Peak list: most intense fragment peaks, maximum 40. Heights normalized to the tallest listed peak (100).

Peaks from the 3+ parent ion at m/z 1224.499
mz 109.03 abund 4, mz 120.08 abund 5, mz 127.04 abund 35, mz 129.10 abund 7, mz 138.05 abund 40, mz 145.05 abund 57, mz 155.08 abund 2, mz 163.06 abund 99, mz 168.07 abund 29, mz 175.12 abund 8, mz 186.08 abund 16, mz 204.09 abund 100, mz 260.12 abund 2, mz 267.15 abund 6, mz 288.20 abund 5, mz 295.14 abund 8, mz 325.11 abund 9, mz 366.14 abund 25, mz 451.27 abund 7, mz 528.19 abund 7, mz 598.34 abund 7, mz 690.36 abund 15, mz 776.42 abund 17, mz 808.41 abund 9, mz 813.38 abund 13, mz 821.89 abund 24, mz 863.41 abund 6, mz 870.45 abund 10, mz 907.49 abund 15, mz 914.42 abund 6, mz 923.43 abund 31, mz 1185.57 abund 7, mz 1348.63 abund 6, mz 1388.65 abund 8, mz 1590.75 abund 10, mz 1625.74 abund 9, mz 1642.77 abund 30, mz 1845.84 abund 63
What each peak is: 175.12 (y1), 288.20 (y2), 451.27 (y3), 598.34 (y4), 870.45 (y7), 1185.57 (y10), 1348.63 (y11), 295.14 (b2), 267.15 (a2), 138.05 (HexNAc fragment oxonium), 168.07 (HexNAc-2H2O oxonium), 186.08 (HexNAc-H2O oxonium), 204.09 (HexNAc oxonium), 366.14 (HexHexNAc oxonium), 528.19 (Hex2HexNAc oxonium), 821.89 (Y0^2+), 923.43 (Y1^2+), 1642.77 (Y0), 1845.84 (Y1), 120.08 (imm. F)
Call: FFYSNNGSQFYIR with an N-glycan of about 2029 Da, composition not settled (probable)
Neutral mass: 3670.475 Da

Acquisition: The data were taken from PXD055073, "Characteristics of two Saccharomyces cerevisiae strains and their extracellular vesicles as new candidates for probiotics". Source organism: Saccharomyces cerevisiae. Proteolytic enzyme: trypsin. The spectra were recorded on Q Exactive.